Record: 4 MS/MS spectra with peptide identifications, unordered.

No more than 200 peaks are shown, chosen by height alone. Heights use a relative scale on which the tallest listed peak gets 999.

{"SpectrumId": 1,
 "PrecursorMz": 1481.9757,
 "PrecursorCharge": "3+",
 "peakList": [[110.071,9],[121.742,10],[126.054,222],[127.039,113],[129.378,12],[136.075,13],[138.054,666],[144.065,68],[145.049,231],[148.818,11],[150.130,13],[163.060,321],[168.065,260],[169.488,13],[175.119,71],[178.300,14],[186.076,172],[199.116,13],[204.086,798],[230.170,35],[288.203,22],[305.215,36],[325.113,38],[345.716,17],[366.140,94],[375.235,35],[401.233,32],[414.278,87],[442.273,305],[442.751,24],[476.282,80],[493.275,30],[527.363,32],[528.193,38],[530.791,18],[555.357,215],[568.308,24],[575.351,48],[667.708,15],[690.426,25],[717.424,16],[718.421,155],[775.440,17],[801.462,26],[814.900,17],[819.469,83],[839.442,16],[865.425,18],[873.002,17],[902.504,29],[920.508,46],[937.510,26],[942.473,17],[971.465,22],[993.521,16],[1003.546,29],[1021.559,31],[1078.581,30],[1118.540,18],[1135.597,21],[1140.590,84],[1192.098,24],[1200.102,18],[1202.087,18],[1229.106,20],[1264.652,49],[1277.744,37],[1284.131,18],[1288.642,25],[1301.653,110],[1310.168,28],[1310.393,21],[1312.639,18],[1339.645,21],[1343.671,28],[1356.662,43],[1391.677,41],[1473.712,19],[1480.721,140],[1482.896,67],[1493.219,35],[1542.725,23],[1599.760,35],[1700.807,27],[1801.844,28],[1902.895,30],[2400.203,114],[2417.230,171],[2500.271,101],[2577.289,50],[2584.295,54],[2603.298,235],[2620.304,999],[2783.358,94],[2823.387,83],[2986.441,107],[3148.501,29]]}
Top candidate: (+304.21)-HLYTTTGGETDFTN(+2026.69)VTSLR, highly likely
Calculated monoisotopic mass: 4442.9065 Da
Precursor error: -0.3 ppm
Species: Mus musculus
Observed mass: 4442.905 Da
Assigned peaks:
  2620.304 Y1
  204.086 HexNAc
  138.054 HexNAc fragment
  442.273 b1
  168.065 HexNAc-2H2O
  555.357 b2
  186.076 HexNAc-H2O
  2417.230 Y0
  718.421 b3
  366.140 HexHexNAc
  414.278 a1
  819.469 b4
  2823.387 Y2
  476.282 y4
  175.119 y1
  144.065 HexNAc fragment
  1264.652 b9
  575.351 y5
  920.508 b5
  528.193 Hex2HexNAc
  305.215 cleaved tag
  375.235 y3
  1493.219 Y3^2
  401.233 b4-H2O^2
  527.363 a2
  1021.559 b6
  1078.581 b7
  1003.546 b6-H2O
  902.504 b5-H2O
  801.462 b4-H2O
  937.510 y8
  690.426 a3
  568.308 b8^2
  288.203 y2
  1339.645 y12
  1135.597 b8
  530.791 b7-H2O^2
  136.075 imm. Y

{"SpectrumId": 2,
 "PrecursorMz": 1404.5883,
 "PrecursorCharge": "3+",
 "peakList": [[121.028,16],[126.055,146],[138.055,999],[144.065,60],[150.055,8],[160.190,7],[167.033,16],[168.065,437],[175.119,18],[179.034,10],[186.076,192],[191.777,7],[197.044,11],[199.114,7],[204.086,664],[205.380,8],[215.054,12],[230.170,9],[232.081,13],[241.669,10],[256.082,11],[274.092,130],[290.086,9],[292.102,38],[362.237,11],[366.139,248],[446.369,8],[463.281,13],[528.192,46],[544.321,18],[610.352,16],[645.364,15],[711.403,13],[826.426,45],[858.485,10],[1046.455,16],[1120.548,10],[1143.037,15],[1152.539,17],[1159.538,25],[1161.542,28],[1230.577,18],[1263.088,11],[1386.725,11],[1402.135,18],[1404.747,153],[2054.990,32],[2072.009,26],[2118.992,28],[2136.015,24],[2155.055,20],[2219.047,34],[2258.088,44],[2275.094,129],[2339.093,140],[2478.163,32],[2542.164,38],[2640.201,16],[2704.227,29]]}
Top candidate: [+304.2071]-GTFTDC[+45.9877]ALAN[+2075.7299]M[+15.9949]TQQIR, highly likely
Species: Mus musculus
Observed mass: 4210.743 Da
Assigned peaks:
  138.055 HexNAc fragment
  204.086 HexNAc
  168.065 HexNAc-2H2O
  366.139 HexHexNAc
  186.076 HexNAc-H2O
  2339.093 Y1
  274.092 NeuAc-H2O
  144.065 HexNAc fragment
  528.192 Hex2HexNAc
  826.426 b5
  2542.164 Y2
  292.102 NeuAc
  2704.227 Y3
  1159.538 b8
  2136.015 Y0
  1230.577 b9
  175.119 y1
  544.321 y4
  1046.455 b7
  610.352 b3
  645.364 y5
  463.281 b2
  711.403 b4
  362.237 b1

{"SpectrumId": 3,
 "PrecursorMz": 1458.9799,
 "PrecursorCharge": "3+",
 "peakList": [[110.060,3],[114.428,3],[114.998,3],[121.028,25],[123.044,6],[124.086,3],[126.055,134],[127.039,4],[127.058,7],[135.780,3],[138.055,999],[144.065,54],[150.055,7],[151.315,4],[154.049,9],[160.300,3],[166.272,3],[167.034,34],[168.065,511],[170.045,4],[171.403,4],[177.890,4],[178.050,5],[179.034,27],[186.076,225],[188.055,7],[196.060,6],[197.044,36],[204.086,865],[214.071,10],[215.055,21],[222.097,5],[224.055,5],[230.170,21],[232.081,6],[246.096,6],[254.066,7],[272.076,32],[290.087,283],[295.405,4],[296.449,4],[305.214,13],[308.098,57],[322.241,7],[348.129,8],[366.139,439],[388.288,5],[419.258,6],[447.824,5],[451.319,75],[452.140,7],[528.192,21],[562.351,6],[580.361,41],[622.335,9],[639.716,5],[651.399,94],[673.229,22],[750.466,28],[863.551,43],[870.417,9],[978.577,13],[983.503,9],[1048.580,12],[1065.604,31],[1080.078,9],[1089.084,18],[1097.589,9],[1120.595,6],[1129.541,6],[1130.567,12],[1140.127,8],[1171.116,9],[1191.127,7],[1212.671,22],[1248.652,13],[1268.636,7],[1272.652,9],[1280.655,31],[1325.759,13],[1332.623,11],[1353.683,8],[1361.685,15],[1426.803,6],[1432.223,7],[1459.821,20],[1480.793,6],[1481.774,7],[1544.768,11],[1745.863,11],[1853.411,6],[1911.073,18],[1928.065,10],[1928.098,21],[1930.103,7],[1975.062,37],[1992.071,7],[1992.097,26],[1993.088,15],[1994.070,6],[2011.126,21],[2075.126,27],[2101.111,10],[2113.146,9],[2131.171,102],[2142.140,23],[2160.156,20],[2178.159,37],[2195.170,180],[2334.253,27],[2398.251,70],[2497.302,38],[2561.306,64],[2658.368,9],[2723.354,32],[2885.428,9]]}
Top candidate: (+304.21)-NM(+15.99)TLFSDLVAEK(+304.21), glycosylated (about 2383 Da of glycan, composition uncertain), highly likely
Observed mass: 4373.918 Da
Assigned peaks:
  138.055 HexNAc fragment
  204.086 HexNAc
  168.065 HexNAc-2H2O
  366.139 HexHexNAc
  290.087 NeuGc-H2O
  186.076 HexNAc-H2O
  2195.170 Y1
  651.399 y3
  451.319 y1
  2398.251 Y2
  308.098 NeuGc
  144.065 HexNAc fragment
  863.551 y5
  580.361 y2
  1280.655 Y3^2
  1065.604 y7
  750.466 y4
  1992.097 Y0
  1212.671 y8
  528.192 Hex2HexNAc
  1361.685 Y4^2
  1993.088 Y0+i
  978.577 y6
  1325.759 y9
  305.214 cleaved tag
  1048.580 y7-NH3
  562.351 y2-H2O

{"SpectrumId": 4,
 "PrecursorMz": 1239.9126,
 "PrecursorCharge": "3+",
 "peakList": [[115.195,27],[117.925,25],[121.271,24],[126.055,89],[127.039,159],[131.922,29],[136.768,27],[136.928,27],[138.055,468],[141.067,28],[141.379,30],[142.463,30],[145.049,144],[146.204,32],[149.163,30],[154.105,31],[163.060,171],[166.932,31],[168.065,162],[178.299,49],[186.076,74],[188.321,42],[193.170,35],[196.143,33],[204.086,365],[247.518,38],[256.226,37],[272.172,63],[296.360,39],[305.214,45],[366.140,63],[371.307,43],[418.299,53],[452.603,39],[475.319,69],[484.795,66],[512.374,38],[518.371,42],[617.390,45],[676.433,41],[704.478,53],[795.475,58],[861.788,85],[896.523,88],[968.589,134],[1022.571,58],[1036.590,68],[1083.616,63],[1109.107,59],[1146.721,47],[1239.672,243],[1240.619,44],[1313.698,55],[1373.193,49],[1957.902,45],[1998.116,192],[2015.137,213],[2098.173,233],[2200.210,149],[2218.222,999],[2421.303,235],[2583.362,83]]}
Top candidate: (+304.21)-GLN(+1702.58)LTEDTYK(+304.21)PR, highly likely
Calculated monoisotopic mass: 3716.7158 Da
Precursor error: +0.1 ppm
Species: Mus musculus
Observed mass: 3716.716 Da
Assigned peaks:
  2218.222 Y1
  138.055 HexNAc fragment
  204.086 HexNAc
  2421.303 Y2
  2015.137 Y0
  168.065 HexNAc-2H2O
  968.589 y5
  861.788 Y3^3
  2583.362 Y3
  186.076 HexNAc-H2O
  475.319 b2
  484.795 y5^2
  272.172 y2
  1083.616 y6
  366.140 HexHexNAc
  1313.698 y8
  704.478 y3
  1373.193 Y4^2
  305.214 cleaved tag

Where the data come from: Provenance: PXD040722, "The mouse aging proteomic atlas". The biological material was derived from Mus musculus. Protease for the digest: trypsin. Instrument = Orbitrap Fusion Lumos.